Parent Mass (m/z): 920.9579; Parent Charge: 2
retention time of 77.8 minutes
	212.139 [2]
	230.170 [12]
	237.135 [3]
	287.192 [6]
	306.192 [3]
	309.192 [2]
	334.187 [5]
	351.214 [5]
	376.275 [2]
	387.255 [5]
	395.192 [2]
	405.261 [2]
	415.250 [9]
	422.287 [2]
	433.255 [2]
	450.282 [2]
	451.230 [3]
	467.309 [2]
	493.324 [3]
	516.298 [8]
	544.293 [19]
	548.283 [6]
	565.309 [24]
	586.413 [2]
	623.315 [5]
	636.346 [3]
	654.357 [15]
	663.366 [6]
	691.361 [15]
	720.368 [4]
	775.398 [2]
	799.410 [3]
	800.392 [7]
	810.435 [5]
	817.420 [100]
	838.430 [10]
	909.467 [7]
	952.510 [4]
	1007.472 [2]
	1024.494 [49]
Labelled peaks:
mz,ion
230.170,intact tag
287.192,b1
351.214,int. PPR
387.255,a2
415.250,b2
450.282,int. PPRV
516.298,a3
544.293,b3
565.309,int. PPRVD
623.315,y5
636.346,int. PPRVDA
663.366,a4
691.361,b4
720.368,y6
799.410,y7-H2O
800.392,y7-NH3
810.435,a5
817.420,y7
838.430,b5
909.467,b6
1007.472,b7-NH3
1024.494,b7
First choice: [+229.1629]-GQEFFADPPRVDAY
Conf.: very strong
Mods: a TMT 6/10/11-plex tag on the N-terminus; Monoisotopic mass: 1839.8995 Da; Precursor mass error: +1.0 ppm; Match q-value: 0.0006; Protein: GH23780p (ND-15, Q7K1C0); Protein's organism: Drosophila melanogaster; Measured neutral mass: 1839.901 Da

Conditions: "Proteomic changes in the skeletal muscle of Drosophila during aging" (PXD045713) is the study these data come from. The sample originates from Drosophila melanogaster. Proteins were cut into peptides with trypsin. Fragment spectra were generated by HCD and measured on Orbitrap Fusion.